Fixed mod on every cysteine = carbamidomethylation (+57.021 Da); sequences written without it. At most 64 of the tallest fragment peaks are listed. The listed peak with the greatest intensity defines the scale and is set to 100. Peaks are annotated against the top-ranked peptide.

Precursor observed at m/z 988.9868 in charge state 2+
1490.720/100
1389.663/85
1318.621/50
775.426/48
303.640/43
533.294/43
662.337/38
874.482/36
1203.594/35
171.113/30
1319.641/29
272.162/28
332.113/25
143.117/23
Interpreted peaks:
533.294: y5
662.337: y6 +E
775.426: y7 +I
874.482: y8 +V
1203.594: y11 +N[Deamidated]DV
1318.621: y12 +D
1389.663: y13 +A
1490.720: y14 +T
171.113: b2 +GI
272.162: b3 +T
143.117: a2
Sequences that fit:
1. GITSQTADN[Deamidated]DVVIESDLAK	high, 95%
Modifications: deamidation on N9; Elemental formula: C82H137N21O35; Monoisotopic mass: 1975.9586 Da; Precursor mass error: +0.2 ppm; Bond coverage: 10 of 18; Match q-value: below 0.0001; Taxon: Streptococcus mutans; Precursor neutral mass: 1975.959 Da; Order not fixed by the main ion series: G1-I2, S4-Q5, N9-V11, S15-K19

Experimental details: Sample: Streptococcus mutans serotype C. Protein digestion was performed with trypsin. For these measurements the instrument was Q Exactive HF.